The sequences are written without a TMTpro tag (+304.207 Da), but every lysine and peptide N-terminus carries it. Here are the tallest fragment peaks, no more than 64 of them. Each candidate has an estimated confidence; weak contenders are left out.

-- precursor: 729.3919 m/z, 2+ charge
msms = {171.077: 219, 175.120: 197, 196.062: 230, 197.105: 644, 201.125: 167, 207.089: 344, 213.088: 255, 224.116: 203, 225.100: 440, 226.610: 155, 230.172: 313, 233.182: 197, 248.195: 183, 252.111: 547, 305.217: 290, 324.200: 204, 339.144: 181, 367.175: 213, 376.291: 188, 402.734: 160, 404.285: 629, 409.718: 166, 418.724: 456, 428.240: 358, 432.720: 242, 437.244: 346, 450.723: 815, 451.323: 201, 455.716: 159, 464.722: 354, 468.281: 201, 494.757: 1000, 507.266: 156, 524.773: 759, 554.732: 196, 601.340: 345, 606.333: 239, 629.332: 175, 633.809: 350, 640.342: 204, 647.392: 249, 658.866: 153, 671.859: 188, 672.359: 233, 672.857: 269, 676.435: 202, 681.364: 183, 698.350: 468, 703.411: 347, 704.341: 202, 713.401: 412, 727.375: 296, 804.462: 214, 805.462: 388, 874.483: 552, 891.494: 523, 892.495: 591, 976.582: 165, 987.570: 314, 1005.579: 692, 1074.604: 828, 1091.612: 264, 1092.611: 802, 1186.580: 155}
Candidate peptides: {"VNQGTSLSHNP": "90%"}
PTMs: only the fixed ones; Theoretical neutral mass: 1456.7595 Da; Precursor error: +6.7 ppm; Share of listed intensity explained: 21%; Bonds covered: 6 of 10; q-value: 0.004; Source protein: Kalirin (Kalrn, A2CG49); Position in protein: 2954-2964; Observed mass: 1456.769 Da; Order taken from the database: N2-G4, L7-S8, H9-N10
Annotation:
404.285 → b1
892.495 → b6 13C
891.494 → b6
703.411 → b4
305.217 → intact tag
672.857 → b10++ 13C2
1091.612 → b8
213.088 → y2-NH3
606.333 → b9-NH3++
672.359 → b10++ 13C
804.462 → b5
367.175 → y3
376.291 → a1
671.859 → b10++

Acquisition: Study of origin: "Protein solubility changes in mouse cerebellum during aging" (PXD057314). In terms of species, the sample is from Mus musculus. Digestion protease: trypsin. Recorded with HCD fragmentation (instrument: Orbitrap Exploris 480).